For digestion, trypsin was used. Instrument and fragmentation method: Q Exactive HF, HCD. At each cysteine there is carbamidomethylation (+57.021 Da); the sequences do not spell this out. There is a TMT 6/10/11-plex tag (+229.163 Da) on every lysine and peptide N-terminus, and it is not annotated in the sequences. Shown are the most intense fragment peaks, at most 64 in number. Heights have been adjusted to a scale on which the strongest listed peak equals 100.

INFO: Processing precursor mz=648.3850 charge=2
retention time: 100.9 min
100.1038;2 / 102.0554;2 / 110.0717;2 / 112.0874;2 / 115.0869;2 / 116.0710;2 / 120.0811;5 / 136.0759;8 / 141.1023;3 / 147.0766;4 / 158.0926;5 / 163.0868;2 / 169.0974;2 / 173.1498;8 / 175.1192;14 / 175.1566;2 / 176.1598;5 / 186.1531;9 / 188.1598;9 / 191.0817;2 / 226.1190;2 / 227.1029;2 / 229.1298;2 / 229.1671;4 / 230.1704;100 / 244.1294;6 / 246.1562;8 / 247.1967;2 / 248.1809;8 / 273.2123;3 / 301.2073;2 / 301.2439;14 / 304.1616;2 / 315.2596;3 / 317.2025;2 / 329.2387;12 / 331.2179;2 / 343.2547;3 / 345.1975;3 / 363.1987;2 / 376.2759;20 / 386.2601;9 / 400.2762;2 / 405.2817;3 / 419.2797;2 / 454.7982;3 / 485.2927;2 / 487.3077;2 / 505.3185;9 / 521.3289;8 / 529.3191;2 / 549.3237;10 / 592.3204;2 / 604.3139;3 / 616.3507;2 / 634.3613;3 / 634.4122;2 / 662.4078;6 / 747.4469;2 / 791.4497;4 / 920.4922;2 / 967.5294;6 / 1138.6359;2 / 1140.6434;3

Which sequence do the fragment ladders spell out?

The precursor is at m/z 648.3850, its charge is 2+, and its neutral mass is 1294.755 Da.

Reading the y ions from the C-terminus, with water plus a proton (19.018) as the start:
y1 376.2759: +357.2581 = K(+229.16)
y2 505.3185: +129.0426 = E
y3 634.3613: +129.0428 = E
y4 747.4469: +113.0856 = L/I
y6 967.5294: +220.0825 = tentatively G + Y, order unknown
Remaining mass between the last y ion and MH+: 328.23 = V with the terminal +229.16

Start at 1.007 (a proton) and follow the b series from the N-terminus:
b1 329.2387: +328.2314 = V with the terminal +229.16
b2 386.2601: +57.0214 = G
b3 549.3237: +163.0636 = Y
b4 662.4078: +113.0841 = L/I
b5 791.4497: +129.0419 = E
b6 920.4922: +129.0425 = E
Subtracting water and the last b ion from MH+: 357.26 = K(+229.16)

VGYLEEK, calculated mass 1294.754 Da, is the peptide that was matched. Telling L from I takes more than these masses.

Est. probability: 99%
Annotation: 376.2759 y1, 505.3185 y2, 634.3613 y3, 747.4469 y4, 967.5294 y6, 329.2387 b1, 386.2601 b2, 549.3237 b3, 662.4078 b4, 791.4497 b5, 920.4922 b6, 487.3077 y2-18, 616.3507 y3-18, 301.2439 a1, 521.3289 a3, 634.4122 a4, 102.0554 immonium E, 136.0759 immonium Y, 230.1704 intact tag